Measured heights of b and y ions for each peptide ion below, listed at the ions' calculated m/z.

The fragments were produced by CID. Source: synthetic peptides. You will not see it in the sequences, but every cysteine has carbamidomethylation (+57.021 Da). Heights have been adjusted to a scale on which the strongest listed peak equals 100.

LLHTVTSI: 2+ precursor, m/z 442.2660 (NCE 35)
132.102 22 y1
219.134 75 y2
227.175 6 b2
233.145 12 b4^2+
282.679 7 b5^2+
320.182 35 y3
329.182 10 y6^2+
333.203 11 b6^2+
364.234 79 b3
376.719 66 b7^2+
385.724 77 y7^2+
419.250 97 y4
465.282 5 b4
520.298 29 y5
564.350 41 b5
657.357 9 y6
665.398 99 b6
752.430 100 b7
770.441 20 y7

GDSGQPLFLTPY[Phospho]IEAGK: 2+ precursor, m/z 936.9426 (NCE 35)
275.171 2 y3
404.214 5 y4
445.168 16 b5
479.718 4 y8^2+
517.298 3 y5
536.260 4 y9^2+
542.221 2 b6
609.794 4 y10^2+
655.305 16 b7
666.336 5 y11^2+
714.862 22 y12^2+
760.328 5 y6
802.373 30 b8
807.402 8 y14^2+
850.918 10 y15^2+
857.380 92 y7
908.432 33 y16^2+
915.457 82 b9
958.428 100 y8
1016.505 47 b10
1071.512 51 y9
1113.557 4 b11
1218.581 45 y10
1331.665 7 y11
1356.587 4 b12
1428.717 96 y12
1469.671 4 b13
1598.714 4 b14
1613.797 2 y14
1669.751 3 b15
1726.772 6 b16

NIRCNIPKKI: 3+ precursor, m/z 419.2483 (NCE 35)
130.602 1 y2^2+
132.102 1 y1
228.134 3 b2
243.176 8 y4^2+
260.197 6 y2
299.718 2 y5^2+
329.658 6 b5^2+
384.235 30 b3
386.200 10 b6^2+
388.292 8 y3
436.755 2 y7^2+
485.345 49 y4
498.774 3 b8^2+
514.805 25 y8^2+
544.266 2 b4
562.821 35 b9^2+
571.347 100 y9^2+
658.309 19 b5
771.393 7 b6

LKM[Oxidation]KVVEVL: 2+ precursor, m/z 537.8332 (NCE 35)
231.170 5 y2
242.186 6 b2
308.696 2 b5^2+
343.726 2 y6^2+
358.230 3 b6^2+
360.213 3 y3
389.222 3 b3
417.244 3 y7^2+
422.752 11 b7^2+
459.281 8 y4
472.286 100 b8^2+
481.291 18 y8^2+
517.317 15 b4
558.350 1 y5
616.385 7 b5
686.445 8 y6
715.453 14 b6
833.480 16 y7
844.496 10 b7
943.565 6 b8

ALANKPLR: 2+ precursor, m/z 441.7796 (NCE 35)
175.119 8 y1
185.128 24 b2
256.166 7 b3
257.179 2 y4^2+
288.203 3 y2
298.182 2 b6^2+
314.200 16 y5^2+
349.719 100 y6^2+
354.724 2 b7^2+
370.208 7 b4
385.256 70 y3
406.261 30 y7^2+
498.303 1 b5
513.351 22 y4
627.394 29 y5
698.431 55 y6
708.440 4 b7

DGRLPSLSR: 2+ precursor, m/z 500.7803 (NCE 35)
175.119 2 y1
329.157 3 b3
414.756 2 y7^2+
442.241 2 b4
443.267 100 y8^2+
559.320 12 y5
672.404 7 y6
739.410 3 b7
826.442 3 b8

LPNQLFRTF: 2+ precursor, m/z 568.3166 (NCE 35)
211.144 3 b2
267.134 6 y2
325.187 2 b3
342.197 2 y5^2+
406.227 1 y6^2+
423.235 19 y3
435.253 8 b7^2+
453.246 12 b4
463.248 8 y7^2+
485.777 14 b8^2+
511.775 100 y8^2+
683.388 25 y5
713.398 4 b6
811.446 10 y6
869.499 6 b7
925.489 18 y7
970.547 1 b8
1022.542 4 y8